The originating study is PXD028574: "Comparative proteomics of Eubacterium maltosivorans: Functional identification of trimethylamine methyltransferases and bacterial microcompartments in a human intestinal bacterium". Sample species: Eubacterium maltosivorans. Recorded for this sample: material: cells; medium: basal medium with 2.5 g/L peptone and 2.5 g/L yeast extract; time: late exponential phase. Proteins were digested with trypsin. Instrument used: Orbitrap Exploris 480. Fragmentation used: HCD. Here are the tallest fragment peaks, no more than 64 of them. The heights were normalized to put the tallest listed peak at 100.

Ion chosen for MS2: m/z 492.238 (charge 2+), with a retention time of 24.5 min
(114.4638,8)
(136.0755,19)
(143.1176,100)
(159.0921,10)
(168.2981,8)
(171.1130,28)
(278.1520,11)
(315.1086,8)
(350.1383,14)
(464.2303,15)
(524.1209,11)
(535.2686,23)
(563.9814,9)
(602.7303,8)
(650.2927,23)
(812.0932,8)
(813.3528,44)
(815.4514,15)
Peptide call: AVYDAWMK - 0.99
Modified residues: none
Calculated mass: 982.4582 Da
Share of listed intensity explained: 75%
Bonds covered: 5 of 7
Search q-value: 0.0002
Source protein: NAD-dependent malic enzyme (CPZ25_001580, A0A4P9C439)
Position in protein: 377-384
Protein's organism: Eubacterium maltosivorans
Precursor neutral mass: 982.461 Da
Ion assignments: imm. Y 136.0755, a2 143.1176, imm. W 159.0921, b2 171.1130, y2 278.1520, y3 464.2303, y4 535.2686, y5 650.2927, y6 813.3528